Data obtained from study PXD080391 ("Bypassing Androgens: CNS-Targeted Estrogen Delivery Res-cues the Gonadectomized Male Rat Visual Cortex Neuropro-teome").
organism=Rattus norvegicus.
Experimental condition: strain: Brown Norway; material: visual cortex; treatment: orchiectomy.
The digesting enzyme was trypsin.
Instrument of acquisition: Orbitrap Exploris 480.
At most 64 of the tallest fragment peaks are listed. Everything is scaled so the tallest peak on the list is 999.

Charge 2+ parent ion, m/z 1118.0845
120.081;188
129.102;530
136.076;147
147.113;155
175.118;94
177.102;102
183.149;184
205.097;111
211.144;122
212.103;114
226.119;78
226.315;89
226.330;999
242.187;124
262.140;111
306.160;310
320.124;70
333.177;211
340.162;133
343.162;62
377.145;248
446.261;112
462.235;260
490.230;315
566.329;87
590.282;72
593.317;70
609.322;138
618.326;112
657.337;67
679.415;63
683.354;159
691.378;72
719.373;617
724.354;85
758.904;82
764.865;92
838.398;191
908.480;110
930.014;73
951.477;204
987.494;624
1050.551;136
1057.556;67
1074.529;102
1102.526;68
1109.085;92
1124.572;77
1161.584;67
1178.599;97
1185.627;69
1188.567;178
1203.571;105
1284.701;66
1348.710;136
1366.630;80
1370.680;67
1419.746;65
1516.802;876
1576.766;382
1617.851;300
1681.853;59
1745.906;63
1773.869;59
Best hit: GFGDLKTPAGLQVLNDYLADK
ID confidence: firm, 99%
Modifications: none
Molecular formula: C101H159N25O32
Precursor error: -1.7 ppm
Explained intensity: 59%
Backbone bonds with an ion: 17 of 20
Measured neutral mass: 2234.154 Da
Fragment assignments:
ion	m/z
imm F	120.081
y1-H2O	129.102
imm Y	136.076
y1	147.113
a2	177.102
b2	205.097
PAG internal	226.119
LK internal	242.187
y2	262.140
FGD internal	320.124
y3	333.177
LND internal	343.162
b4	377.145
y4	446.261
a5	462.235
b5	490.230
PAGLQV internal	566.329
b12++	593.317
y5	609.322
b6	618.326
a7	691.378
b7	719.373
y6	724.354
y14++	758.904
y7	838.398
y17++	930.014
y8	951.477
y9	1050.551
parent-H2O++	1109.085
y10-NH3	1161.584
y10	1178.599
b12	1185.627
b13	1284.701
y12	1348.710
y13	1419.746
y14	1516.802
y15	1617.851